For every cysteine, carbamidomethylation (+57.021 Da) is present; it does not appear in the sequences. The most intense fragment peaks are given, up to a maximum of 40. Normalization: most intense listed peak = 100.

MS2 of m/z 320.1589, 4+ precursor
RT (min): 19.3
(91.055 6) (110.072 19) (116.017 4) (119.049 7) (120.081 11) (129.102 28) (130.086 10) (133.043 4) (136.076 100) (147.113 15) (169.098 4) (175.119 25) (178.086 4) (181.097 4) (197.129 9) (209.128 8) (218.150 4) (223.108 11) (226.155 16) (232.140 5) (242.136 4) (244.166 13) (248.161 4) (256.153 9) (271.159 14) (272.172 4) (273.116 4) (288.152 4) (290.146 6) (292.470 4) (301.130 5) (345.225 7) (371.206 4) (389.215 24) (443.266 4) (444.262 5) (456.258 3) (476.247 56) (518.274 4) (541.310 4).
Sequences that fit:
1. KPYCNAHYPK (prob. 90%)
Modifications: only the fixed ones; Theoretical neutral mass: 1276.6023 Da; Explained intensity: 52%; Bonds covered: 4 of 9; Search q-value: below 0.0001; Observed mass: 1276.606 Da; Order taken from the database: K1-P2, C4-Y8
Peak assignments: 147.113 -> y1, 244.166 -> y2, 226.155 -> b2, 389.215 -> b3, 129.102 -> y1-H2O, 130.086 -> y1-NH3, 209.128 -> b2-NH3, 371.206 -> b3-H2O, 301.130 -> int. HY, 110.072 -> immonium H, 133.043 -> immonium C(cam), 136.076 -> immonium Y

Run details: Sampled organism(s): Mus musculus. Sample conditions: material: whole brain; genotype: microglia-specific Grb2 knockout (Cx3cr1-Cre Grb2 fl/fl); health: hydrocephalus. Cleavage enzyme: trypsin. Peptides were fragmented with HCD and the spectra were recorded on Q Exactive Plus.